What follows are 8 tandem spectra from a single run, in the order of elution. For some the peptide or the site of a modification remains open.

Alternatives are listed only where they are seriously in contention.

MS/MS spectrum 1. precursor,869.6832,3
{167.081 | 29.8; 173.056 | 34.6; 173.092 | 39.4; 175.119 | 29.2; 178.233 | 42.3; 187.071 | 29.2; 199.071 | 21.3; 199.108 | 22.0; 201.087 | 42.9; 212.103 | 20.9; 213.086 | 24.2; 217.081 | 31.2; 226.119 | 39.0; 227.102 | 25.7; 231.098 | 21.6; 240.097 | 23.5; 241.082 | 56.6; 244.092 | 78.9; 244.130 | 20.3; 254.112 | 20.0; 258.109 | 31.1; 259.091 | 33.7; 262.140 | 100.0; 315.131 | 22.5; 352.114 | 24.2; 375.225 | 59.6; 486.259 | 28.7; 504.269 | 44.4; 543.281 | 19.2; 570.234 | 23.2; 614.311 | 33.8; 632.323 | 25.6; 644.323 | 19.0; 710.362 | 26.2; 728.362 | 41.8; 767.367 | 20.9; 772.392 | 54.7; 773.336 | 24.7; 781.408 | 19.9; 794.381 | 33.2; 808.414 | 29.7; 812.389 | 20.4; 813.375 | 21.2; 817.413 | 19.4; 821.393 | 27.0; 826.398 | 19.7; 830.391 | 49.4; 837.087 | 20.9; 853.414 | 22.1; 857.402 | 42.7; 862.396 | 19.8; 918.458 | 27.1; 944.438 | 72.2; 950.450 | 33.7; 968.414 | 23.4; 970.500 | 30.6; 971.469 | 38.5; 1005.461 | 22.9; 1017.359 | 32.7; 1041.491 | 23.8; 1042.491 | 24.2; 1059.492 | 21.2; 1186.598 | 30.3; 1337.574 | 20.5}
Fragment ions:
262.140 y2
375.225 y3
504.269 y4
632.323 y5
570.234 y9^2
173.056 b2
244.092 b3
315.131 b4
728.362 b8
857.402 b9
970.500 b10
244.130 y2-18
486.259 y4-18
614.311 y5-18
830.391 y7-98
944.438 y8-98
1041.491 y9-98
258.109 int DAA
1042.491 y9-98 13C
Peptide candidates:
* GDAAGDKLELSEDS(+79.97)PNS(+79.97)EQELDK, probability 0.60
* GDAAGDKLELS(+79.97)EDSPNS(+79.97)EQELDK, probability 0.35
Localization is not certain.

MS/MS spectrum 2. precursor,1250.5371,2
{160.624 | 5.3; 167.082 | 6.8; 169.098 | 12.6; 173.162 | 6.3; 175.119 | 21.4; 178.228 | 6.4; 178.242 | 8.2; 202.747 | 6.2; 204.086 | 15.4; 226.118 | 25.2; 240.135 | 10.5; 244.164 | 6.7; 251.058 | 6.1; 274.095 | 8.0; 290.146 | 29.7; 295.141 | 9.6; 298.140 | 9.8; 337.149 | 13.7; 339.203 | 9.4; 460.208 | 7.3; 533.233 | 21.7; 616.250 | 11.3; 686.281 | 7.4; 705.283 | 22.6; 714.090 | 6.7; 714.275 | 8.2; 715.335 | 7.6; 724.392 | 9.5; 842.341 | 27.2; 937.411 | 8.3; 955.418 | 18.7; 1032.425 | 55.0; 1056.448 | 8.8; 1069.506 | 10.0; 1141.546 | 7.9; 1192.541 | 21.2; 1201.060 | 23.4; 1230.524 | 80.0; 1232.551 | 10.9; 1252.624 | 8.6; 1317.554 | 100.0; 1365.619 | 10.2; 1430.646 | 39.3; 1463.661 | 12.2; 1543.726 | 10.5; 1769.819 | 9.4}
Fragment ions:
175.119 y1
290.146 y2
533.233 y4
705.283 y6
1032.425 y9
1230.524 y11
1317.554 y12
1430.646 y13
1543.726 y14
226.118 int PQ
339.203 int PQL
Peptide candidates:
* QSYGES(+79.97)PQLLSPTPTEGDQDDR, probability 0.70
* QSY(+79.97)GESPQLLSPTPTEGDQDDR, probability 0.10
* QS(+79.97)YGESPQLLSPTPTEGDQDDR, probability 0.10
Localization is not certain.

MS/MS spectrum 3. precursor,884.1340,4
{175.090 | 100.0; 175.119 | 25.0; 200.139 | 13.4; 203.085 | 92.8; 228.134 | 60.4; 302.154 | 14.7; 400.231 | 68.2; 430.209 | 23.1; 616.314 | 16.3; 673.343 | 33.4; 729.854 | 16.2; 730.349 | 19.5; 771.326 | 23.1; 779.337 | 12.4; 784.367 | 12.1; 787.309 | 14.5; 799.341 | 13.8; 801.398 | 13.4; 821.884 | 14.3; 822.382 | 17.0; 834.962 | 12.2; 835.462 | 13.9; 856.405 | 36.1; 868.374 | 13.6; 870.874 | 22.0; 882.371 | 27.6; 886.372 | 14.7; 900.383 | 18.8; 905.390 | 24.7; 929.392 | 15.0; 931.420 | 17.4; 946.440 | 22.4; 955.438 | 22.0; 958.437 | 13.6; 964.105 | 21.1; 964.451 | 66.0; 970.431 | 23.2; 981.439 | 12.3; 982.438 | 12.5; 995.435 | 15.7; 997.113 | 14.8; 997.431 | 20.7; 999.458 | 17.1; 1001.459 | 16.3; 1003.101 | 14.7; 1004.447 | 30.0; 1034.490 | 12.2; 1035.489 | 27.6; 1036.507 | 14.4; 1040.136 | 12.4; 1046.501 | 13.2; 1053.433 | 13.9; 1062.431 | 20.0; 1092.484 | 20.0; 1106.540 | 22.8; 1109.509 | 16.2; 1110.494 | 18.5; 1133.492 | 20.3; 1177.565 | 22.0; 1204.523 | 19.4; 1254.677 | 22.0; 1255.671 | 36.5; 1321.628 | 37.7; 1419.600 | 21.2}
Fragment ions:
175.119 y1
400.231 y3
771.326 y6
1062.431 y8
1133.492 y9
1204.523 y10
1419.600 y13
870.874 y16^2
1053.433 y19^2
203.085 b2
302.154 b3
430.209 b4
616.314 b6
673.343 y6-98
801.398 y7-98
964.451 y8-98
1035.489 y9-98
1106.540 y10-98
1177.565 y11-98
1321.628 y13-98
729.854 y14-98^2
821.884 y16-98^2
905.390 y17-98^2
1004.447 y19-98^2
175.090 a2
200.139 int VQ-28
228.134 int VQ
822.382 y16-98^2 13C
Peptide candidates:
* AMVQVSDQTMHSIPTS(+79.97)PSHGSAAAYQGFS(+79.97)PQR, probability 0.98
Modifications: phosphorylation on S16 and phosphorylation on S29; Explained intensity: 58%; Bonds covered: 13 of 31; Source protein: Pleckstrin homology domain containing, family A member 5 (Plekha5, E9Q6H8)

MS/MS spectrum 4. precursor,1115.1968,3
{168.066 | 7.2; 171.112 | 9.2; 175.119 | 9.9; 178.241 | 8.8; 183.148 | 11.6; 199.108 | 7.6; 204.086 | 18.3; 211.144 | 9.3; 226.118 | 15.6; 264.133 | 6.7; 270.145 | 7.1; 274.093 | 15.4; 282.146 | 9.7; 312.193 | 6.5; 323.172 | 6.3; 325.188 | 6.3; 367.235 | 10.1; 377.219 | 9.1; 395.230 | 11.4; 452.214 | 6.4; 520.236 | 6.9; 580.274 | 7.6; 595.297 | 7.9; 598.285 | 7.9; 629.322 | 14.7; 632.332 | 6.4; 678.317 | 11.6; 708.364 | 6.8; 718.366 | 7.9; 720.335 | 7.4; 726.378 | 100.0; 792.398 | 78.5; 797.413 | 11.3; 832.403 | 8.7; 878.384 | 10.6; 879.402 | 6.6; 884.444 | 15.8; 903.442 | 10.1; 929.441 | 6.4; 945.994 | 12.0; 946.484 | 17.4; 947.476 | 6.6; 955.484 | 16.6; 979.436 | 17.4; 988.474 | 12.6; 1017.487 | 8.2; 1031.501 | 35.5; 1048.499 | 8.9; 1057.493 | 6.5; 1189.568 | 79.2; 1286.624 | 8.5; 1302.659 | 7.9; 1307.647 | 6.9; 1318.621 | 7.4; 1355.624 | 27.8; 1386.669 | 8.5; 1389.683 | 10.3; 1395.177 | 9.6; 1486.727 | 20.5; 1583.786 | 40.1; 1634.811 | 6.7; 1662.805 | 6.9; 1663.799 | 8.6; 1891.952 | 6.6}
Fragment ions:
175.119 y1
520.236 y4
878.384 y8
979.436 y9
1189.568 y11
1302.659 y12
1389.683 y13
1486.727 y14
1583.786 y15
792.398 y15^2
945.994 y18^2
199.108 b2
270.145 b3
988.474 b10
1355.624 b14-98
678.317 b14-98^2
1662.805 b17-98
171.112 a2
183.148 int PL-28
211.144 int PL
264.133 int PPS-18
282.146 int PPS
312.193 int PLT
395.230 int LPPS
1663.799 b17-98 13C
Peptide candidates:
* TPASSSETARPSNS(+79.97)PPLPPSLPLTGTAEEESR, probability 0.70
* TPASSSETARPS(+79.97)NSPPLPPSLPLTGTAEEESR, probability 0.15
* other, probability 0.15
Localization is not certain.
Source protein: Echinoderm microtubule-associated protein-like 4 (Eml4, Q3UMY5)

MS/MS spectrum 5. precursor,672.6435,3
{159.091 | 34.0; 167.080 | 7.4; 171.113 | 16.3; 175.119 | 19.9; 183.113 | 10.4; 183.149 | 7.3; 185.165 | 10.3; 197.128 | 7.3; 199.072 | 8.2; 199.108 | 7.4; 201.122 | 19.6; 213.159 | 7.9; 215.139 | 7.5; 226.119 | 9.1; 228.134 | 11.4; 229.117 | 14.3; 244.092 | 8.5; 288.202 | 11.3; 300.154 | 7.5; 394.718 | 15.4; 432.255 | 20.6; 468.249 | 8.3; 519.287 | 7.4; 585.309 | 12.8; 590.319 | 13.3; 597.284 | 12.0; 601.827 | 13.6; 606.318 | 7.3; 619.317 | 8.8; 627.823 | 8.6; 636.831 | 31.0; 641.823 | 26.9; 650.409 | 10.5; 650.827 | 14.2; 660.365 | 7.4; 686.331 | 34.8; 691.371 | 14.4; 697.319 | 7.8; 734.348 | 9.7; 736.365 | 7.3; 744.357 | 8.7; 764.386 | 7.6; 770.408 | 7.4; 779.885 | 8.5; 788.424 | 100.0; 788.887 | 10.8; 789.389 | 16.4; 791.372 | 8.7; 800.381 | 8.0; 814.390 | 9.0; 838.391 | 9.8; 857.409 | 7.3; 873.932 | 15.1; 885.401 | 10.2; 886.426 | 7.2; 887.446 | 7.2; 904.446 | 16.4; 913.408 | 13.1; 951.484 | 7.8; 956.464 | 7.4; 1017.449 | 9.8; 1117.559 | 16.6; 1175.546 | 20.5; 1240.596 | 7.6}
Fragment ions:
175.119 y1
597.284 y5
744.357 y6
1175.546 y10
686.331 y12^2
244.092 b3
734.348 y13-18^2
159.091 immonium W
Peptide candidates:
* DGAWTNPVGTC(+57.02)LFHNNGR, probability 0.90
Modifications: carbamidomethylation on C11; Explained intensity: 17%; Bonds covered: 6 of 17; Source protein: HECT domain E3 ubiquitin protein ligase 4 (Hectd4, E9Q2E4)
Likely interfering peptide: DKNNYVGLVNIPTASVTGR, 3+, precursor 673.36. Ions: y4 432.255, y5 519.287, y7 691.371, y8 788.424, b7 791.372, b8 904.446, b10 1117.559

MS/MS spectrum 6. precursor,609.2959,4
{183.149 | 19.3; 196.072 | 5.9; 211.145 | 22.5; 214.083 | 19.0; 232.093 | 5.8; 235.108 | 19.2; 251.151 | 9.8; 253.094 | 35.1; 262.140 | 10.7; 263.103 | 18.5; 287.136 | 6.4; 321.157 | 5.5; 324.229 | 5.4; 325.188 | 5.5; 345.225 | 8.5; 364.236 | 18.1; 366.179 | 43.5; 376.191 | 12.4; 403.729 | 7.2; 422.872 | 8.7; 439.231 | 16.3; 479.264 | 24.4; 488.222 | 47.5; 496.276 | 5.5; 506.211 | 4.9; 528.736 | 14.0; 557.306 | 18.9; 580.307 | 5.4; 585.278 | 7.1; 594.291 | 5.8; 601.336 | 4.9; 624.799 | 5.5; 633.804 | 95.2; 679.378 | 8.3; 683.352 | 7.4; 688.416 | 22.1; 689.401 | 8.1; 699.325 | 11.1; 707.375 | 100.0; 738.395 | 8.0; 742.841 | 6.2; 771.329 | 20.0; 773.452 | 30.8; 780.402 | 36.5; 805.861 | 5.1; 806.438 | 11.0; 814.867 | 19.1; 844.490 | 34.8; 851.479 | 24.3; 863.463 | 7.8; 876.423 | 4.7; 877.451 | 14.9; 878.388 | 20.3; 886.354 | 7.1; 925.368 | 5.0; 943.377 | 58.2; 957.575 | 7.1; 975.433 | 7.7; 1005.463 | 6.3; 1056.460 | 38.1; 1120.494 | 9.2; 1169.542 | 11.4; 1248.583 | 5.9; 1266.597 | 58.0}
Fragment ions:
262.140 y2
506.211 y4
771.329 y6
886.354 y7
943.377 y8
1056.460 y9
528.736 y9^2
1169.542 y10
585.278 y10^2
1266.597 y11
633.804 y11^2
422.872 y11^3
699.325 y12^2
742.841 y13^2
814.867 y15^2
253.094 b2
366.179 b3
479.264 b4
707.375 b6
806.438 b7
403.729 b7^2
863.463 b8
925.368 y8-18
1248.583 y11-18
624.799 y11-18^2
805.861 y15-18^2
679.378 a6
183.149 int PL-28
211.145 int PL
214.083 int GSS-18
232.093 int GSS
251.151 int HI
324.229 int PLI
364.236 int HII
496.276 int PLIGD
Peptide candidates:
* DHIIEVVGSSMPLIGDHQDEDK, probability 0.99
Modifications: none; Explained intensity: 63%; Bonds covered: 16 of 21; Source protein: Synapsin-1 (Syn1, O88935)

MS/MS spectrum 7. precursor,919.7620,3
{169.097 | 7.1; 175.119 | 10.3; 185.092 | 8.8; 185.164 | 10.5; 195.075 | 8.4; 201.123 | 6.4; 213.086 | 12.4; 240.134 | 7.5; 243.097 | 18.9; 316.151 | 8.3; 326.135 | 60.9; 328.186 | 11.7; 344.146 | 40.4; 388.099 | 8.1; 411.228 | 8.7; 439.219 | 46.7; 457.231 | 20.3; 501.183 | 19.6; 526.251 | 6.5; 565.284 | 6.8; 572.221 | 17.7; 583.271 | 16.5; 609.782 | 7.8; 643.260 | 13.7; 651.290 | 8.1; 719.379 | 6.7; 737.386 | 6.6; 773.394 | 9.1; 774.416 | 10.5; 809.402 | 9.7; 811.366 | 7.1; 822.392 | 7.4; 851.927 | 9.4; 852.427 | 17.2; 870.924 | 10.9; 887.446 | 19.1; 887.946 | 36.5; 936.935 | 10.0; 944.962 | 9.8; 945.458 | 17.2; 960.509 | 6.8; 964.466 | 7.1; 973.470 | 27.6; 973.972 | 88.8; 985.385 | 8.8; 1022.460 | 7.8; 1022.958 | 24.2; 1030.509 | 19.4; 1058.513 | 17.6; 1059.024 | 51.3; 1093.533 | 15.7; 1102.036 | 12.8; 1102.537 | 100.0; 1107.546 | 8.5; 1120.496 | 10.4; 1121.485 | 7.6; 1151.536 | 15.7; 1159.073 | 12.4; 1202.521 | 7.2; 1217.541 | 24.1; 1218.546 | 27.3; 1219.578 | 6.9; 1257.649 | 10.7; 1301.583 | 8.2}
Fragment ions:
175.119 y1
719.379 y6
1202.521 y11
1301.583 y12
651.290 y12^2
1022.460 y22^2
243.097 b2
344.146 b3
457.231 b4
737.386 y16-98^2
851.927 y19-98^2
887.446 y20-98^2
944.962 y21-98^2
973.470 y22-98^2
1058.513 y24-98^2
1102.036 y25-98^2
326.135 b3-18
439.219 b4-18
526.251 b5-18
583.271 b6-18
316.151 a3
852.427 y19-98^2 13C
887.946 y20-98^2 13C
945.458 y21-98^2 13C
Peptide candidates:
* (+42.01)-AETLSGLGDASAAGAAAVSSAAS(+79.97)ETGTRR, probability 0.75
* (+42.01)-AETLSGLGDASAAGAAAVSSAASET(+79.97)GTRR, probability 0.05
* (+42.01)-AETLSGLGDASAAGAAAVSSAASETGT(+79.97)RR, probability 0.05
* other, probability 0.15
Localization is not certain.
Source protein: Scaffold attachment factor B1 (Safb, D3YXK2)

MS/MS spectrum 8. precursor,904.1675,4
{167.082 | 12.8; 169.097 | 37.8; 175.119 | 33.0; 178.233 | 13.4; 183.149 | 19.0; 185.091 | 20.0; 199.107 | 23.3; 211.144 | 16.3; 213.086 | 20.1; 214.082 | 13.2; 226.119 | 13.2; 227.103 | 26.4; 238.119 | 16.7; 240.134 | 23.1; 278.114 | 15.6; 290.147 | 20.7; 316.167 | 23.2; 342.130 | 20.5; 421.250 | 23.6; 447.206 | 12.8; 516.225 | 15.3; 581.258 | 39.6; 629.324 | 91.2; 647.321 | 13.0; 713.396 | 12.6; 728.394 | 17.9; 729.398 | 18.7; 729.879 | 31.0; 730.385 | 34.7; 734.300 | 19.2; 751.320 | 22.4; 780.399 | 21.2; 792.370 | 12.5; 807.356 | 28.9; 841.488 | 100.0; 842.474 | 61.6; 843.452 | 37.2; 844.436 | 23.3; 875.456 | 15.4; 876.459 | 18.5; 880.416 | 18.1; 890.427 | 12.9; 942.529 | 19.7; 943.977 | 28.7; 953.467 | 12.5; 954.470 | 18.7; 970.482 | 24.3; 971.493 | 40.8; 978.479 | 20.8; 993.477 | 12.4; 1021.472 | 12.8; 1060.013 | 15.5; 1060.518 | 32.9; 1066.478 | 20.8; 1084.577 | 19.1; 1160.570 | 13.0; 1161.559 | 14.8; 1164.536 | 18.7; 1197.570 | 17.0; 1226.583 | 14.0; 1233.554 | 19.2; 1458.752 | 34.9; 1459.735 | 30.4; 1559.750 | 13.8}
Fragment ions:
841.488 y8
421.250 y8^2
942.529 y9
1458.752 y15
729.879 y15^2
780.399 y16^2
943.977 y19^2
751.320 b7
1066.478 b10
629.324 y13-17^2
978.479 y20-98^2
1060.013 y21-98^2
214.082 b3-18
734.300 b7-17
316.167 int PAF
447.206 int PAFM
647.321 int PAFMSL
730.385 y15^2 13C
1060.518 y21-98^2 13C
Peptide candidates:
* SGSEYNLPAFMSLYS(+79.97)PTETPSGSSTTPSSGRPLK, probability 0.85
* other, probability 0.15
Modifications: phosphorylation on S15; Explained intensity: 38%; Bonds covered: 7 of 33; Source protein: Protein bassoon (Bsn, O88737)

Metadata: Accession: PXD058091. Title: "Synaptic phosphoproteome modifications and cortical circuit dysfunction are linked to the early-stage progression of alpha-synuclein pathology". This sample is of Mus musculus origin. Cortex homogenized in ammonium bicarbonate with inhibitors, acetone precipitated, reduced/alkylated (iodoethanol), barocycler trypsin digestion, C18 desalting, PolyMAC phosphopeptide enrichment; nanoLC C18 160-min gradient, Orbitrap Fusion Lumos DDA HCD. The sample: strain: C57; material: sensorimotor cortex homogenate; treatment: alpha-synuclein preformed fibrils; time: 3 months post-injection; extract: phosphopeptide enrichment (PolyMAC). The proteins underwent trypsin digestion. Measured on Orbitrap Fusion Lumos (HCD).